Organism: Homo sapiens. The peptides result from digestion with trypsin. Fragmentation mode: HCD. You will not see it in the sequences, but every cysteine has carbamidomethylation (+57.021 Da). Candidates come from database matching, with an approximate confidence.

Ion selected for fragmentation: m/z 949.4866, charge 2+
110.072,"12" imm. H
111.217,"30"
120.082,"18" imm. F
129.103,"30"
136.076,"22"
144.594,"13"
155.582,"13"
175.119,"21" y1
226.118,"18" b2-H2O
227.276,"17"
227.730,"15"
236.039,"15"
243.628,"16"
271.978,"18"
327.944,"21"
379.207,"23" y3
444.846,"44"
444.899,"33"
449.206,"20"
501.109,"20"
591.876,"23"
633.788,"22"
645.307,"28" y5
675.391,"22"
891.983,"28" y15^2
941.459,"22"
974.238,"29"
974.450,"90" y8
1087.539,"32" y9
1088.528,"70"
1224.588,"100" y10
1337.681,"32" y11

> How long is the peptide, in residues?
Number of residues: 16.

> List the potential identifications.
  DKGIFLHLSNQHEFGR (0.99)

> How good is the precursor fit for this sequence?
The expected m/z is 949.4870, making the error -0.4 ppm.

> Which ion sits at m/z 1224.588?
The ion observed at m/z 1224.588 is y10. It represents the last 10 residues (HLSNQHEFGR), charge 1+.

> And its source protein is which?
Multifunctional procollagen lysine hydroxylase and glycosyltransferase LH3 (PLOD3, O60568), residues 499 to 514.

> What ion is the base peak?
mz=1224.588; ion=y10; description=the last 10 residues (HLSNQHEFGR), charge 1+